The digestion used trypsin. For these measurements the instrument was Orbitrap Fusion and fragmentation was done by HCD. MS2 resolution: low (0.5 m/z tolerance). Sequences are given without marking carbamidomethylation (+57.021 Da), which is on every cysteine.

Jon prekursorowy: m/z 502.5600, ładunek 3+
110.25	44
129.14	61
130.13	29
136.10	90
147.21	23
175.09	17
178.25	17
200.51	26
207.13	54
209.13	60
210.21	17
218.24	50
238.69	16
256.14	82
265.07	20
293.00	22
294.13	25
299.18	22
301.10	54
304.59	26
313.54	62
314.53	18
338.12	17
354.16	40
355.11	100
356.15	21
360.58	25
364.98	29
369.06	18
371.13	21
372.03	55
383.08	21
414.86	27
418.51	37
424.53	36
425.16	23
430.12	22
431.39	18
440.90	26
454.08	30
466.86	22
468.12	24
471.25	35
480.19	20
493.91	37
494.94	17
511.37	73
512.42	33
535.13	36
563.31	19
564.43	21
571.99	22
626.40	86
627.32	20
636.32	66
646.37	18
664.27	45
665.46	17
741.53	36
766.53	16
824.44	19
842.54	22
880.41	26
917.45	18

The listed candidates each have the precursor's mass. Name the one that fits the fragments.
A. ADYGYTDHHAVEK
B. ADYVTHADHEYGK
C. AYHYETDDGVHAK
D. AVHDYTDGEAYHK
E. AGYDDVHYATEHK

(C)
Ion types: b and y; matched: 3 for A, 1 for B, 19 for C, 4 for D and 4 for E.

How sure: 99%
Annotated peaks: 110.25: imm H | 129.14: y1-H2O | 136.10: imm Y | 147.21: y1 | 178.25: y3 2+ | 207.13: a2 | 218.24: y2 | 313.54: y6 2+ | 338.12: y3-NH3 | 354.16: b3-H2O | 355.11: y3 | 356.15: y3 M+1 | 371.13: y7 2+ | 372.03: b3 | 383.08: b6 2+ | 440.90: b7 2+ | 454.08: y4 or b12 3+ | 511.37: y5 | 512.42: y5 M+1 | 535.13: b4 | 626.40: y6 | 627.32: y6 M+1 | 636.32: y11 2+ | 664.27: b5 | 665.46: b5 M+1 | 741.53: y7 | 842.54: y8 | 880.41: b7